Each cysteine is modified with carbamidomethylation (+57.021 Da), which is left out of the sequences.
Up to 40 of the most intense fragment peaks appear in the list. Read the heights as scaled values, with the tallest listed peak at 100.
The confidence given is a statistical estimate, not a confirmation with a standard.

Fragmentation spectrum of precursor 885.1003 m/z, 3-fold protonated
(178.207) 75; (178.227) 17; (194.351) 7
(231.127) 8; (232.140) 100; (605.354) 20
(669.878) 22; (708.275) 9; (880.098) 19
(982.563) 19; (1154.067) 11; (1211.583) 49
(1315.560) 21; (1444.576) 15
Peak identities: 232.140 y2, 605.354 y11(2+), 669.878 y12(2+), 982.563 y9, 1154.067 b21(2+), 1211.583 b22(2+), 1315.560 b12, 1444.576 b13
Putative peptide: CGSGLRCQPSPDEARPLQALLDGR (prob. 60%)

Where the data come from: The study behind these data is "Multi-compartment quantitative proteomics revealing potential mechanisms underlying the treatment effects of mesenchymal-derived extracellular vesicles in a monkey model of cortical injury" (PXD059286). Biological source: Macaca mulatta. Recorded for this sample: material: depleted plasma; health: cortical injury of primary motor cortex; time: 14 days after injury (before second infusion). For digestion, trypsin was used. Fragmentation by HCD; spectra measured on Orbitrap Fusion Lumos.